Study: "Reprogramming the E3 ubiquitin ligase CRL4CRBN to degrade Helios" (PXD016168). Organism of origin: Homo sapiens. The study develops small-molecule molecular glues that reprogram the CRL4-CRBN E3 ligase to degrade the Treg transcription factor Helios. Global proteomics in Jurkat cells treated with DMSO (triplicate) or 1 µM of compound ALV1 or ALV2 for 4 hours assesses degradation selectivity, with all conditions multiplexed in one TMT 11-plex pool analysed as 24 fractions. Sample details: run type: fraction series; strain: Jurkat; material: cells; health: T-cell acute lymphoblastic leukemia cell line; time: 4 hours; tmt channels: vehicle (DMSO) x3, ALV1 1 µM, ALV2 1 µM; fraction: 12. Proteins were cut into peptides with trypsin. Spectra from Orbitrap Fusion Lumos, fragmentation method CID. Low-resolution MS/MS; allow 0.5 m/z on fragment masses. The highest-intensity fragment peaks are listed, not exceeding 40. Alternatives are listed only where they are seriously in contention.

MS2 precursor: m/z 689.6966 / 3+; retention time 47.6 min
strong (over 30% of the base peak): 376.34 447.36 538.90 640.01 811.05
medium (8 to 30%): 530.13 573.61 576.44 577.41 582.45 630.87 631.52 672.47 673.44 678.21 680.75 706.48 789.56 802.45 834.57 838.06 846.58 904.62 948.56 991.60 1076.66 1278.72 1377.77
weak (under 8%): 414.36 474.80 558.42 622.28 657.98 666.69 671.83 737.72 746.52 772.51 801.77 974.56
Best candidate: (+229.16)-ALYEQNQSDVNEAK(+229.16)
Reliability: 0.99
Modified residues: a TMT 6/10/11-plex tag on the N-terminus and a TMT 6/10/11-plex tag on K14 | Elemental formula: C83[13C]8H145N21[15N]2O31 | Monoisotopic mass: 2066.0686 Da | Mass error: -0.3 ppm | Intensity explained: 82% | Bond coverage: 11 of 13 | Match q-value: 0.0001 | Source protein: DNA replication complex GINS protein PSF1 (GINS1, Q14691) | Protein positions: 38-51
Fragment matches:
ion	m/z
y1+	376.34
b2+	414.36
y2+	447.36
b6++	474.80
b7-H2O++	530.13
b7++	538.90
y3-H2O+	558.42
b8-H2O++	573.61
y3+	576.44
b8++	582.45
b9-H2O++	630.87
b9++	640.01
y4-H2O+ or y10-H2O++	672.47
y4-NH3+	673.44
b4+	706.48
y5-NH3+	772.51
y5+	789.56
b12++	811.05
b5+	834.57
b13++	846.58
y6+	904.62
b6+	948.56
y7-NH3+	974.56
y7+	991.60
b7+	1076.66
b9+	1278.72
b10+	1377.77